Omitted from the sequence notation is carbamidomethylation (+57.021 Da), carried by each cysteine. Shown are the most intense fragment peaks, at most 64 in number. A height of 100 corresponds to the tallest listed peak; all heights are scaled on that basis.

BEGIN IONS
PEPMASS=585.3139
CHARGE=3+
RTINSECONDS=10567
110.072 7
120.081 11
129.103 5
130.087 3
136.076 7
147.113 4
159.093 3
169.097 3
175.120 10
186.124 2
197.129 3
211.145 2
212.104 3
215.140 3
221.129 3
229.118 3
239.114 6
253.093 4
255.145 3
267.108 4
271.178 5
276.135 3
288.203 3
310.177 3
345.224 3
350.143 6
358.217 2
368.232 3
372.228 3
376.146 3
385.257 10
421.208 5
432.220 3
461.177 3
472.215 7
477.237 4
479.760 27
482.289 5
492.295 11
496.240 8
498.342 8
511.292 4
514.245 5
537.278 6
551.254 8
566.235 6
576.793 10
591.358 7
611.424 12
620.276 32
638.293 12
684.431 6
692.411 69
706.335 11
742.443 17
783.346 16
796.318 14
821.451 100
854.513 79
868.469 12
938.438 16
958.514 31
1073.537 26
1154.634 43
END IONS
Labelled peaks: 854.513 (y8); 620.276 (b6-H2O); 783.346 (b7-H2O); 638.293 (b6); 611.424 (y5); 385.257 (y3); 175.120 (y1); 498.342 (y4); 551.254 (b5); 136.076 (immonium Y); 110.072 (immonium H); 271.178 (y2-NH3); 368.232 (y3-NH3); 276.135 (b5^2+); 288.203 (y2)
Match: NHGLESYVGGELLPLR 99%
Explained intensity: 29%; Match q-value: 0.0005; From protein: RNA-editing substrate-binding complex 6 protein domain-containing protein (TGRH88_025780, A0A7J6KAN6); Organism: Toxoplasma gondii; Measured neutral mass: 1752.920 Da; Stretches of unproven order: N1-E5, Y7-V8, G9-E11

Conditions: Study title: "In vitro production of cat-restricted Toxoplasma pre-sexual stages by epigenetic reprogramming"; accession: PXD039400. The study's record names Homo sapiens and Toxoplasma gondii RH. Recorded for this sample: strain: RH AP2XII-1 mAID / AP2XI-2 mAID; material: infected human foreskin fibroblast cells; genotype: AP2XII-1 and AP2XI-2 conditional double knockdown (auxin-inducible degron); treatment: indole-3-acetic acid (AP2 depletion); time: 48 h; medium: DMEM with 10% fetal bovine serum. Enzymatic digestion was performed using trypsin. What were the spectra measured on? Q Exactive HF.